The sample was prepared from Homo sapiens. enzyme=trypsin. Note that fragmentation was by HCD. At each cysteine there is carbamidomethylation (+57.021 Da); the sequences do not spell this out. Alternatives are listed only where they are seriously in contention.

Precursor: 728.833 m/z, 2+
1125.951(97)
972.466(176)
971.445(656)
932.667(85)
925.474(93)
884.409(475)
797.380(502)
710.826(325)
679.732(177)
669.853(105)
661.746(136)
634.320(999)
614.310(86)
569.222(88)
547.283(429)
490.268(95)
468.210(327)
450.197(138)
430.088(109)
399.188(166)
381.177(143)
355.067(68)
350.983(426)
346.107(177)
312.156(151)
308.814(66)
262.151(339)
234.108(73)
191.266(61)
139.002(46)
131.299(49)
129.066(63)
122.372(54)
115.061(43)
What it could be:
1. (-17.03)-QLSSSSSYSGDISR, almost certain, 99%
PTMs: cyclisation to pyroglutamate on the N-terminus; Elemental formula: C59H93N17O26; Bond coverage: 9 of 13; From protein: Multidrug resistance-associated protein 1 (ABCC1, P33527); Residues: 913-926
Labelled peaks: 262.151 y2, 312.156 b3, 381.177 b4-18, 399.188 b4, 468.210 b5-18, 490.268 y4, 547.283 y5, 634.320 y6, 797.380 y7, 884.409 y8, 971.445 y9